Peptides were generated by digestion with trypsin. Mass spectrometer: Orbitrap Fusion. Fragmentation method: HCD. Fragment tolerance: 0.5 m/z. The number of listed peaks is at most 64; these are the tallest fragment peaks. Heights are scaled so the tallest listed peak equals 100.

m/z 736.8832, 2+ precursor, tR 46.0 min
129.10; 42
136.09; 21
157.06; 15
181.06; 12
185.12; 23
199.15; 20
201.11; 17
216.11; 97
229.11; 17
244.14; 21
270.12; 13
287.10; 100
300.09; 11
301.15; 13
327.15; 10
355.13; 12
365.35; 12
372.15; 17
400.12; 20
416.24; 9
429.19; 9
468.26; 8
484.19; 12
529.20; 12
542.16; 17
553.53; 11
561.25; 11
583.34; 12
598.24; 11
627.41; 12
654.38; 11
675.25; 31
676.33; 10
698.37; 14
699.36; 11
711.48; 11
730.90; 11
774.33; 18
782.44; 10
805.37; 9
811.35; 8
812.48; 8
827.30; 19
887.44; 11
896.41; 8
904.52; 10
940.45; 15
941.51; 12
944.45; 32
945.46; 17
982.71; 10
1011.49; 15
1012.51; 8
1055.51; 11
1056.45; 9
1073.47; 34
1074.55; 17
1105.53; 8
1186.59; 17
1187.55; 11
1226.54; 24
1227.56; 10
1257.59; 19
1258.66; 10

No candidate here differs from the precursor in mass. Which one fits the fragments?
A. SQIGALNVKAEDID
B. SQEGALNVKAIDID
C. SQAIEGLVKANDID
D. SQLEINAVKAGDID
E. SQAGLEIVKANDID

C = SQAIEGLVKANDID. Ion matches (b and y): 4 for A, 4 for B, 13 for C, 3 for D and 9 for E.

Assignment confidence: very high, 99%
Peak assignments:
216.11: b2
270.12: b3-17
287.10: b3
372.15: a4
400.12: b4
529.20: b5
675.25: y6
676.33: y6 iso1
774.33: y7
887.44: y8
944.45: y9
945.46: y9 iso1
1055.51: y10-18
1073.47: y10
1074.55: y10 iso1
1186.59: y11
1187.55: y11 iso1
1226.54: b12
1227.56: b12 iso1
1257.59: y12
1258.66: y12 iso1